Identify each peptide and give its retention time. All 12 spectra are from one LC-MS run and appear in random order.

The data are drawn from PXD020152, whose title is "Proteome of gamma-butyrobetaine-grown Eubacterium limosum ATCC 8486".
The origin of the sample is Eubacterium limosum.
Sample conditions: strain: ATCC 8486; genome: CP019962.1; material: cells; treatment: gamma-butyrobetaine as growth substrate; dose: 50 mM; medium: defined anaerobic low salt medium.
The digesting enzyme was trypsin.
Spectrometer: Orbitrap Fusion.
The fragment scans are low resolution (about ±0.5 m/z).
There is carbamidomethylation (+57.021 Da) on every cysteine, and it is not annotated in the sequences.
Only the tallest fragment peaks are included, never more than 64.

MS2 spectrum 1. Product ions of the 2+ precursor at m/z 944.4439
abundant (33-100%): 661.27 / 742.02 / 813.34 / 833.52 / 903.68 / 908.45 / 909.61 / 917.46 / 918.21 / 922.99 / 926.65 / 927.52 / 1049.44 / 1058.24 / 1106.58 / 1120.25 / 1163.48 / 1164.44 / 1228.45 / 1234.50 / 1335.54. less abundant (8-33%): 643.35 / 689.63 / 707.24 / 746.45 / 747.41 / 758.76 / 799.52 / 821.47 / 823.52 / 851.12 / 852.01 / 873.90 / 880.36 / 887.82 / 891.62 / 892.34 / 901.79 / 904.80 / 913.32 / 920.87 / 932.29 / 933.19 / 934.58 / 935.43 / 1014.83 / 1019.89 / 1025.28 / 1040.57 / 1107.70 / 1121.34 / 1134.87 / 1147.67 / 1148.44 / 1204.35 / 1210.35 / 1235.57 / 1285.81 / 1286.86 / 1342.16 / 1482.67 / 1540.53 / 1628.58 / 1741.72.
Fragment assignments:
- 746.45: y6
- 833.52: y7
- 1049.44: y9
- 1106.58: y10
- 1163.48: y11
- 1234.50: y12
- 1335.54: y13
- 1482.67: y14
- 742.02: y14^2
- 823.52: y15^2
- 880.36: y16^2
- 1628.58: b15
- 1741.72: b16
- 707.24: b6-18
- 1540.53: b14-17
- 1107.70: y10 M+1
- 1164.44: y11 M+1
- 1235.57: y12 M+1
Best candidate: EIYFTAGGSESDNWAIK
Confidence: 99%
Retention time: 32.6 min

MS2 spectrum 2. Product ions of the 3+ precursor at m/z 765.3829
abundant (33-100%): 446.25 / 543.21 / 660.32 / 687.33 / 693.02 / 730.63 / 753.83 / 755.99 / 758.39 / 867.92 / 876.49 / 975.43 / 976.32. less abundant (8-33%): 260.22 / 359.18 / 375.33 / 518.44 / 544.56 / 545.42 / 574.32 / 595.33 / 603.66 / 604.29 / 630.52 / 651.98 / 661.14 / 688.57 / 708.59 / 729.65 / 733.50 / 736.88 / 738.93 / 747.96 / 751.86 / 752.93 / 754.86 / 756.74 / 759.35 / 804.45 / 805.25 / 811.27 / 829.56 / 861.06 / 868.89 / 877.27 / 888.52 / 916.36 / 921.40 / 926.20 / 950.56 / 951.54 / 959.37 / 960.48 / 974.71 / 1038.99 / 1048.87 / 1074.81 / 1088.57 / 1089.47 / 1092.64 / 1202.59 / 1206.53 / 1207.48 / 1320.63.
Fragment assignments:
- 260.22: y2
- 375.33: y3
- 446.25: y4
- 574.32: y5
- 758.39: y7
- 921.40: y8
- 518.44: y9^2
- 1092.64: y10
- 1206.53: y11
- 603.66: y11^2
- 660.32: y12^2
- 876.49: y16^2
- 926.20: y17^2
- 543.21: b5
- 805.25: b7
- 975.43: b9
- 1088.57: b10
- 1202.59: b11
- 630.52: b12^2
- 804.45: b15^2
- 861.06: b16^2
- 960.48: b18^2
- 1074.81: b20^2
- 687.33: y6 or b13^2
- 759.35: y7 M+1
- 976.32: b9 M+1
Best candidate: SLQDVDM[Oxidation]AVINGNYALQADLK
Confidence: 99%
Retention time: 35.0 min

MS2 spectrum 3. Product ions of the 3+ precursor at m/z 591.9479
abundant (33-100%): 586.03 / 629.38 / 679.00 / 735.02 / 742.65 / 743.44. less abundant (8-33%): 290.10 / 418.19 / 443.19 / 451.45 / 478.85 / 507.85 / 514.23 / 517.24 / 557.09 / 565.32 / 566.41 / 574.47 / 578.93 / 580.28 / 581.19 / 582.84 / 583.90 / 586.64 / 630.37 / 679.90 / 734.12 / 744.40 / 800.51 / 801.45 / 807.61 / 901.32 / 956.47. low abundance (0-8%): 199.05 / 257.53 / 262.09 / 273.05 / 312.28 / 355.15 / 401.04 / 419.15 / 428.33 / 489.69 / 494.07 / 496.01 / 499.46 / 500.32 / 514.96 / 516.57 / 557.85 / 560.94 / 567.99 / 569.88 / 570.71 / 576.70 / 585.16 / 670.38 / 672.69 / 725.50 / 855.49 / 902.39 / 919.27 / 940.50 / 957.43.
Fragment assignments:
- 312.28: y2
- 443.19: y3
- 514.23: y4
- 855.49: y7
- 428.33: y7^2
- 956.47: y8
- 478.85: y8^2
- 578.93: y10^2
- 679.00: y12^2
- 807.61: y14^2
- 290.10: b2
- 418.19: b3
- 517.24: b4
- 919.27: b8
- 800.51: b14^2
- 734.12: y13-18^2
- 901.32: b8-18
- 451.45: b8-18^2
- 507.85: b9-18^2
- 262.09: a2
- 629.38: y5 or y11^2
- 742.65: y6 or y13^2
- 586.03: p-18^3
- 419.15: b3 M+1
- 957.43: y8 M+1
Best candidate: CEQVTEATILDAMHR
Confidence: 99%
Retention time: 30.5 min

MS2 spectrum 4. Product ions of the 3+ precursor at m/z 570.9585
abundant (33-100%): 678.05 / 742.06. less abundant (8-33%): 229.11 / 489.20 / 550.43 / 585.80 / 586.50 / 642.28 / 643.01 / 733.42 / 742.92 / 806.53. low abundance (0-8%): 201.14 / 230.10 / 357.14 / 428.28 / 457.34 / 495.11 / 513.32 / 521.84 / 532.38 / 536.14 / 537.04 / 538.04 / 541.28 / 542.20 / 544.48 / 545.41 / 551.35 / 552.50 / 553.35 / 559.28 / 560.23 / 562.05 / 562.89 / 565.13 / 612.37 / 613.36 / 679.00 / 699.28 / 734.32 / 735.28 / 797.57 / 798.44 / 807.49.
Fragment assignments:
- 585.80: y11^2
- 642.28: y12^2
- 678.05: y13^2
- 742.06: y14^2
- 806.53: y15^2
- 229.11: b2
- 357.14: b3
- 428.28: b4
- 797.57: y15-18^2
- 201.14: a2
- 550.43: y10^2 or b11^2
Best candidate: VEQAIAGELTSGGWHR
Confidence: 99%
Retention time: 28.0 min

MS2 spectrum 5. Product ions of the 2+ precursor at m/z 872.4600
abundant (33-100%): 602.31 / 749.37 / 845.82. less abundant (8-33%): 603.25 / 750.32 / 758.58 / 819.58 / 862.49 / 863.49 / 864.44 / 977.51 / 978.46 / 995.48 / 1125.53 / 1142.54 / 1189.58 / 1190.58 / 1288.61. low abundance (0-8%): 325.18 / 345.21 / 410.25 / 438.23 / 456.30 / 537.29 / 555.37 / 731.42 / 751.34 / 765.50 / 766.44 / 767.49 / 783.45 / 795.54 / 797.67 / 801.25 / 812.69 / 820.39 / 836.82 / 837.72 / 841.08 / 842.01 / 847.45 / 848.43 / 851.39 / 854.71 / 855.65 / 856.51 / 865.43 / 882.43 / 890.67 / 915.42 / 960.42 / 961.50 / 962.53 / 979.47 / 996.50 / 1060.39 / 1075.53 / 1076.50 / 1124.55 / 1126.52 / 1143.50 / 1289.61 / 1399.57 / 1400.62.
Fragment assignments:
- 345.21: y3
- 602.31: y5
- 749.37: y6
- 862.49: y7
- 961.50: y8
- 1075.53: y9
- 1189.58: y10
- 1288.61: y11
- 758.58: y14^2
- 456.30: b5
- 555.37: b6
- 783.45: b8
- 882.43: b9
- 995.48: b10
- 1142.54: b11
- 1399.57: b13
- 731.42: y6-18
- 325.18: b4-18
- 438.23: b5-18
- 537.29: b6-18
- 765.50: b8-18
- 766.44: b8-17
- 864.44: b9-18
- 977.51: b10-18
- 978.46: b10-17
- 1124.55: b11-18
- 1125.53: b11-17
- 603.25: y5 M+1
- 750.32: y6 M+1
- 767.49: b8-17 M+1
- 962.53: y8 M+1
- 979.47: b10-17 M+1
- 996.50: b10 M+1
- 1076.50: y9 M+1
- 1126.52: b11-17 M+1
- 1143.50: b11 M+1
- 1190.58: y10 M+1
- 1289.61: y11 M+1
- 1400.62: b13 M+1
Best candidate: EVGGLVNNVIFPCPTK
Confidence: 99%
Retention time: 32.9 min

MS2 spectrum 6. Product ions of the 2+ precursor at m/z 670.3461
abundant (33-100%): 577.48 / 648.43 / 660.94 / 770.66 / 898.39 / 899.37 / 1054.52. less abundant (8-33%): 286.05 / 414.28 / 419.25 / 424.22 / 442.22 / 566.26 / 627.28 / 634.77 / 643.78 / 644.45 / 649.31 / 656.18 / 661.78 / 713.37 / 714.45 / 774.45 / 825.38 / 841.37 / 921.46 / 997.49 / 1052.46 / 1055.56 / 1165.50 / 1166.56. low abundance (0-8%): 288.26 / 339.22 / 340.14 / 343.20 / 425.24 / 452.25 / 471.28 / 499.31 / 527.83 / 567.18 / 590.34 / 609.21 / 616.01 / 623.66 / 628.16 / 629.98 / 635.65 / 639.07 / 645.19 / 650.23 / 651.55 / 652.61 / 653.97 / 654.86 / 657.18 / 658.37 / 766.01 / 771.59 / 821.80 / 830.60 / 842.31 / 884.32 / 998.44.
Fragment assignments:
- 288.26: y2
- 419.25: y3
- 566.26: y4
- 713.37: y5
- 841.37: y6
- 898.39: y7
- 997.49: y8
- 1054.52: y9
- 527.83: y9^2
- 577.48: y10^2
- 286.05: b3
- 343.20: b4
- 442.22: b5
- 627.28: b7
- 774.45: b8
- 921.46: b9
- 1052.46: b10
- 1165.50: b11
- 424.22: b5-18
- 609.21: b7-18
- 414.28: a5
- 471.28: a6
- 660.94: p-18^2
- 425.24: b5-18 M+1
- 567.18: y4 M+1
- 714.45: y5 M+1
- 842.31: y6 M+1
- 899.37: y7 M+1
- 998.44: y8 M+1
- 1055.56: y9 M+1
- 1166.56: b11 M+1
Best candidate: GEVGVGQFFMLR
Confidence: 99%
Retention time: 35.3 min

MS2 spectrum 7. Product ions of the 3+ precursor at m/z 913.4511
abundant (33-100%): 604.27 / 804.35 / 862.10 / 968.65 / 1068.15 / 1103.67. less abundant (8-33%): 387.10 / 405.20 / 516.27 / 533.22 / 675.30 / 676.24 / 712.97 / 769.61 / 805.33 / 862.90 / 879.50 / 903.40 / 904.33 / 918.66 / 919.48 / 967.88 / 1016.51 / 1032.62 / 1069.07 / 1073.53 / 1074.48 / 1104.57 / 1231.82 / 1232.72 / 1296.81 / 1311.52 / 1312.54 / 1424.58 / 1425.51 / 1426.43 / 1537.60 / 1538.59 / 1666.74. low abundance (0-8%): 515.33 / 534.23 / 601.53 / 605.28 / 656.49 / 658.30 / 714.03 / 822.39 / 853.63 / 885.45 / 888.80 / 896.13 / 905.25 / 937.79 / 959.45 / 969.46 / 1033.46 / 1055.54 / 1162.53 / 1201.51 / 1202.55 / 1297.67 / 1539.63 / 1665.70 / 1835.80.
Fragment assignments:
- 405.20: y3
- 533.22: y4
- 604.27: y5
- 675.30: y6
- 804.35: y7
- 903.40: y8
- 1016.51: y9
- 1073.53: y10
- 1201.51: y11
- 601.53: y11^2
- 822.39: b8
- 1311.52: b12
- 656.49: b12^2
- 1424.58: b13
- 712.97: b13^2
- 1537.60: b14
- 769.61: b14^2
- 1665.70: b15
- 862.10: b16^2
- 1835.80: b17
- 918.66: b17^2
- 967.88: b18^2
- 1032.62: b19^2
- 1068.15: b20^2
- 1103.67: b21^2
- 1231.82: b23^2
- 1296.81: b24^2
- 387.10: y3-18
- 515.33: y4-18
- 516.27: y4-17
- 885.45: y8-18
- 1055.54: y10-18
- 534.23: y4 M+1
- 605.28: y5 M+1
- 676.24: y6 M+1
- 904.33: y8 M+1
- 1074.48: y10 M+1
- 1425.51: b13 M+1
- 1538.59: b14 M+1
- 1666.74: b15 M+1
Best candidate: YAVGAFNVNDMEIIQGIVEAAQEEK
Confidence: 99%
Retention time: 42.4 min

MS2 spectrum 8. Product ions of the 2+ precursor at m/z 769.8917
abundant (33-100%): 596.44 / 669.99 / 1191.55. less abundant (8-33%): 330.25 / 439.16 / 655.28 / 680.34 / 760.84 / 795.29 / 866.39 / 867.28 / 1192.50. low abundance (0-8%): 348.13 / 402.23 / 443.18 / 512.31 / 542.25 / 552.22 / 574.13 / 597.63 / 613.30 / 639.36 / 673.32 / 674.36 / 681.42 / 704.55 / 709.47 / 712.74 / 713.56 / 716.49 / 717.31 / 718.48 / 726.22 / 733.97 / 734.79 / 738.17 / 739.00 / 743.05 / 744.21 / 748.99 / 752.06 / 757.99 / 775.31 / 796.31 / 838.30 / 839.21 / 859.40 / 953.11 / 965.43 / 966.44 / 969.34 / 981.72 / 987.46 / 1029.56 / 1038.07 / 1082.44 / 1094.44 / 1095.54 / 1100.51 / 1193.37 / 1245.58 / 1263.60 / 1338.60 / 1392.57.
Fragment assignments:
- 439.16: y3
- 552.22: y4
- 680.34: y5
- 795.29: y6
- 866.39: y7
- 965.43: y8
- 1094.44: y9
- 1191.55: y10
- 596.44: y10^2
- 1338.60: y11
- 669.99: y11^2
- 348.13: b3
- 673.32: b6
- 859.40: b8
- 987.46: b9
- 1100.51: b10
- 1263.60: b11
- 1392.57: b12
- 330.25: b3-18
- 655.28: b6-18
- 969.34: b9-18
- 1082.44: b10-18
- 1245.58: b11-18
- 760.84: p-18^2
- 674.36: b6 M+1
- 681.42: y5 M+1
- 796.31: y6 M+1
- 867.28: y7 M+1
- 966.44: y8 M+1
- 1095.54: y9 M+1
- 1192.50: y10 M+1
Best candidate: LSFPEVADQLYEK
Confidence: 99%
Retention time: 33.4 min

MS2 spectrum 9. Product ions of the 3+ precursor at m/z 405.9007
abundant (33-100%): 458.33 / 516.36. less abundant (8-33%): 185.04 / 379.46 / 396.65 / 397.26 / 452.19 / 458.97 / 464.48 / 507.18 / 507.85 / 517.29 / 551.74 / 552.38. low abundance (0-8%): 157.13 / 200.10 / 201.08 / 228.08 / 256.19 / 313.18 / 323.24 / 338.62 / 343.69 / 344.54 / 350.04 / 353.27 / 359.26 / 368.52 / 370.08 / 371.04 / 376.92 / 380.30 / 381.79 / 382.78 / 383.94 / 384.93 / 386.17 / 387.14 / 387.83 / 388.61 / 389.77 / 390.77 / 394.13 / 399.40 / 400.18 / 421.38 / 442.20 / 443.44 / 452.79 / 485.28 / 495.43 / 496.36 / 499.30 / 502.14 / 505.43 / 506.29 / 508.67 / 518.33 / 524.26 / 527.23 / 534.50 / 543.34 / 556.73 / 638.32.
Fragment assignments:
- 387.83: y6^2
- 452.19: y7^2
- 516.36: y8^2
- 551.74: y9^2
- 185.04: b2
Best candidate: LAQEFNIRPK
Confidence: 99%
Retention time: 24.5 min

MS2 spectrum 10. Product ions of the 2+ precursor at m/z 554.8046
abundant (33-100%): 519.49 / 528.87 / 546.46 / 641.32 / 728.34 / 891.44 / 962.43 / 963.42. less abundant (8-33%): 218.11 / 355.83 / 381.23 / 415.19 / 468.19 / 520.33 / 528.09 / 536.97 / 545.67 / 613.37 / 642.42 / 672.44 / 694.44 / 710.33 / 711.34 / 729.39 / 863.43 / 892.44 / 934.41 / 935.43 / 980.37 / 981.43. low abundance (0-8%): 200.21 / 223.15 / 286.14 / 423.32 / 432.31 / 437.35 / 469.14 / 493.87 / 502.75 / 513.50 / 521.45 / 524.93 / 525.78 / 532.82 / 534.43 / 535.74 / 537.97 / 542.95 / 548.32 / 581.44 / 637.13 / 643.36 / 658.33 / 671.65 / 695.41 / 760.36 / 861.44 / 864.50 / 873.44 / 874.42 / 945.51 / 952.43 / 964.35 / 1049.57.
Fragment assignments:
- 218.11: y2
- 381.23: y3
- 468.19: y4
- 581.44: y5
- 694.44: y6
- 952.43: y8
- 286.14: b2
- 415.19: b3
- 641.32: b5
- 728.34: b6
- 891.44: b7
- 962.43: b8
- 934.41: y8-18
- 710.33: b6-18
- 873.44: b7-18
- 945.51: b8-17
- 613.37: a5
- 863.43: a7
- 545.67: p-18^2
- 469.14: y4 M+1
- 642.42: b5 M+1
- 695.41: y6 M+1
- 729.39: b6 M+1
- 892.44: b7 M+1
- 963.42: b8 M+1
Best candidate: REELISYAK
Confidence: 99%
Retention time: 23.2 min

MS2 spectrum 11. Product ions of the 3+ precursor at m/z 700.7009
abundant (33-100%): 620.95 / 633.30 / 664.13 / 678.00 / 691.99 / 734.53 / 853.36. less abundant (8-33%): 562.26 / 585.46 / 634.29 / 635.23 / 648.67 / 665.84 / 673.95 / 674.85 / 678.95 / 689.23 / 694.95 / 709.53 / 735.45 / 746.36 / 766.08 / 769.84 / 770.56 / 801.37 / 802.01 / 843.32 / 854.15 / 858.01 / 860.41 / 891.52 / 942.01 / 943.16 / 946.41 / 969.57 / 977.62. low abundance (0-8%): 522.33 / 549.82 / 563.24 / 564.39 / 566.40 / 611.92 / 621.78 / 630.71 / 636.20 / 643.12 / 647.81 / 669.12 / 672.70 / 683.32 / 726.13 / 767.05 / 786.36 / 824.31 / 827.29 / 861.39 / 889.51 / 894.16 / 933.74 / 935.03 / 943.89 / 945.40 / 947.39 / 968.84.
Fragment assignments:
- 562.26: y5
- 633.30: y6
- 746.36: y7
- 860.41: y8
- 566.40: y11^2
- 664.13: y13^2
- 894.16: y17^2
- 969.57: b9
- 549.82: b10^2
- 585.46: b11^2
- 620.95: b12^2
- 678.00: b13^2
- 734.53: b14^2
- 769.84: b15^2
- 891.52: b17^2
- 942.01: b18^2
- 977.62: b19^2
- 843.32: y16^2 or y8-17
- 694.95: p-18^3
- 563.24: y5 M+1
- 634.29: y6 M+1
- 861.39: y8 M+1
Best candidate: ITVTDKDPVEAANIANETAK
Confidence: 99%
Retention time: 26.8 min

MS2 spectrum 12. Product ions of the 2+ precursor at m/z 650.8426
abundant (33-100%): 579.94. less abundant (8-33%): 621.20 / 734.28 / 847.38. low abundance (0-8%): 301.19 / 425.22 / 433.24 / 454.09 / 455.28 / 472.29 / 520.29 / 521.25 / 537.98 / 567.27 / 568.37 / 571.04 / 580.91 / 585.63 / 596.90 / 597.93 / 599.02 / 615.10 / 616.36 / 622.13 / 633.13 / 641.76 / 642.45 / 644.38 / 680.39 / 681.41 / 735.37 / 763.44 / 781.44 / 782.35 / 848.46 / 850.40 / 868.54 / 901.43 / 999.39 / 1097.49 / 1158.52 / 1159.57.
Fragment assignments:
- 433.24: y4
- 520.29: y5
- 621.20: y6
- 734.28: y7
- 847.38: y8
- 579.94: y11^2
- 454.09: b5
- 567.27: b6
- 680.39: b7
- 781.44: b8
- 1097.49: b11
- 763.44: b8-18
- 641.76: p-18^2
- 455.28: b5 M+1
- 521.25: y5 M+1
- 568.37: b6 M+1
- 622.13: y6 M+1
- 681.41: b7 M+1
- 735.37: y7 M+1
- 782.35: b8 M+1
- 848.46: y8 M+1
Best candidate: AAPDVIITSNDGK
Confidence: 99%
Retention time: 24.9 min